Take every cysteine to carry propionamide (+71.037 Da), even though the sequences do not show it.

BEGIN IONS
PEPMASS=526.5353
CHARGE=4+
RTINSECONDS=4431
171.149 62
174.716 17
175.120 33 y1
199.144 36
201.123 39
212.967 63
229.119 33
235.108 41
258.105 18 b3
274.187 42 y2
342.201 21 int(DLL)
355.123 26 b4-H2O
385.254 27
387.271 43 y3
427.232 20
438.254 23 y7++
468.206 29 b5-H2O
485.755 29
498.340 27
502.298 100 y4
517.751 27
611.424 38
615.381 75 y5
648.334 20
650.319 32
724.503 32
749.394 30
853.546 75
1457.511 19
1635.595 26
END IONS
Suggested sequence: EGADLLM[Oxidation]VKPGTPYLDIVR [0.90]
Theoretical neutral mass: 2102.1082 Da
Share of listed intensity explained: 37%
Cleavages seen: 7 of 18
Protein match: Delta-aminolevulinic acid dehydratase (ALAD, Q58DK5)
Looks chimeric with: VVELLLPIR [z=2] - b2 199.144, y3 385.254, y4 498.340, y5 611.424, y6 724.503, y7 853.546

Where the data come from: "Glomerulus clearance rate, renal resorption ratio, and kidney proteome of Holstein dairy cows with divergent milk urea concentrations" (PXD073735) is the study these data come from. Source species: Bos taurus. Conditions of this sample: strain: German Holstein; material: kidney cortex and medulla; medium: total mixed ration, 15% crude protein. The peptides result from digestion with trypsin. Analysis was carried out on Q Exactive HF.